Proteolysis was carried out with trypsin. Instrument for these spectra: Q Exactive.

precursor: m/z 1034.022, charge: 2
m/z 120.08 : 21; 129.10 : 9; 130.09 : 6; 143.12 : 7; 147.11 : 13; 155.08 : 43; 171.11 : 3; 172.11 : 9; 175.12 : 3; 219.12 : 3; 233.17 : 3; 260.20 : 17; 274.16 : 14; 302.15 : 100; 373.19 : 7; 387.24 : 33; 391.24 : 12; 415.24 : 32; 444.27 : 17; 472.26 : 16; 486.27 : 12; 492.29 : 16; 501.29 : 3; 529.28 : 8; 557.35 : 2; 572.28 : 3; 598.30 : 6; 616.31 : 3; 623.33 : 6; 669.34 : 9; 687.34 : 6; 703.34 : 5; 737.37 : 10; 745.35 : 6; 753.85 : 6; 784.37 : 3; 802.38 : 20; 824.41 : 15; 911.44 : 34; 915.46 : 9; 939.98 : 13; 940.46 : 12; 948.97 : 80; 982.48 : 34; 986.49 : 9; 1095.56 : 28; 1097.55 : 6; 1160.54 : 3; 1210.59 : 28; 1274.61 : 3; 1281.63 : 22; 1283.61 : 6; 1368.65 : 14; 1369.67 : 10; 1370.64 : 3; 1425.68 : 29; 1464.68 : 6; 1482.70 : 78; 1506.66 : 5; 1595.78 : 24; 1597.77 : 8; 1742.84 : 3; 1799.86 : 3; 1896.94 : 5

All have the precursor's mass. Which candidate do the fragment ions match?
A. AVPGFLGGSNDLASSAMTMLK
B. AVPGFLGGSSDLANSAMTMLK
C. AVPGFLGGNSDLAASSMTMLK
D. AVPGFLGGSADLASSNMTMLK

The answer is AVPGFLGGSADLASSNMTMLK, option D. b and y ions matched to peaks: 16 for A, 16 for B, 15 for C and 22 for D.

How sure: 0.99
Peaks accounted for:
m/z 120.08: imm. F
m/z 129.10: y1-H2O
m/z 130.09: y1-NH3
m/z 143.12: a2
m/z 147.11: y1
m/z 155.08: PG internal
m/z 171.11: b2
m/z 260.20: y2
m/z 302.15: PGF internal
m/z 391.24: y3
m/z 415.24: PGFL internal
m/z 444.27: a5
m/z 472.26: b5
m/z 492.29: y4
m/z 529.28: PGFLGG internal
m/z 623.33: y5
m/z 737.37: y6
m/z 824.41: y7
m/z 911.44: y8
m/z 940.46: y19-NH3++
m/z 948.97: y19++
m/z 982.48: y9
m/z 1095.56: y10
m/z 1210.59: y11
m/z 1281.63: y12
m/z 1368.65: y13
m/z 1425.68: y14
m/z 1464.68: y15-H2O
m/z 1482.70: y15
m/z 1595.78: y16
m/z 1742.84: y17
m/z 1799.86: y18
m/z 1896.94: y19